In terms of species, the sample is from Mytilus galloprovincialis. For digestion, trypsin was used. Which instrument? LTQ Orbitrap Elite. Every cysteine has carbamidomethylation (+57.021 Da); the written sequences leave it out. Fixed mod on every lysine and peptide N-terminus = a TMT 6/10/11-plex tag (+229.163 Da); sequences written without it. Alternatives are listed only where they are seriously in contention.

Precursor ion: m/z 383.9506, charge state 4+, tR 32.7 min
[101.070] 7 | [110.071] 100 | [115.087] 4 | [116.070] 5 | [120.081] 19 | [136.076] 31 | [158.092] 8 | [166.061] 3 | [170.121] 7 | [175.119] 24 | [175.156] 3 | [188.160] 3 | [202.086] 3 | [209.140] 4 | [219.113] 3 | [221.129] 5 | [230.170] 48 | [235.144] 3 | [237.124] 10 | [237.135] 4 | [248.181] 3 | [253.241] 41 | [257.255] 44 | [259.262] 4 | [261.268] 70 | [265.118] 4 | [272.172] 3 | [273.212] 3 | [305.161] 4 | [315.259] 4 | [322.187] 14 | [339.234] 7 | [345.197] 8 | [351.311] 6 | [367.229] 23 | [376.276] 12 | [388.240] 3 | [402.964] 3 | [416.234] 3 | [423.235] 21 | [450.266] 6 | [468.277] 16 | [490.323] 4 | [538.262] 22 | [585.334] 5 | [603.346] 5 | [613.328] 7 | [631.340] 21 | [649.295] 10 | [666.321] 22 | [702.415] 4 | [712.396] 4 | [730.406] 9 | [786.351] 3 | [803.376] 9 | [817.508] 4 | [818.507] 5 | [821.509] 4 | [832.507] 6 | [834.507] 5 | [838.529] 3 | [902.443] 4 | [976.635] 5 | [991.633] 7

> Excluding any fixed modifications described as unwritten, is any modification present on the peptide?
No, none.

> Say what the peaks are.
y1 +R 175.12, y2 +F 322.19, y3 +T 423.24, y4 +D 538.26, y5 +Q 666.32, y6 +H 803.38, y7 +V 902.44, b1 +H 367.23, b2 +T 468.28, b3 +Y 631.34, b4 +V 730.41, y1-17 158.09, y2-17 305.16, y5-17 649.30, y6-17 786.35, b2-18 450.27, b3-18 613.33, b4-18 712.40, a1 339.23, a3 603.35, a4 702.42, internal-VH-28 209.14, internal-TY-28 237.12, internal-VH 237.14, internal-TY 265.12, immonium Q 101.07, immonium H 110.07, immonium F 120.08, immonium Y 136.08, tag ion 230.17

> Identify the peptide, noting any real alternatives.
HTYVHQDTFR
ID confidence: high, 99%

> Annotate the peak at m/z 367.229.
It is b1 at m/z 367.229: the first residue (H), charge 1+.

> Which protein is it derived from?
Transglutaminase 1 (MGAL_10B017019, A0A8B6CK43), residues 578 to 587 (shared; other genes: 1).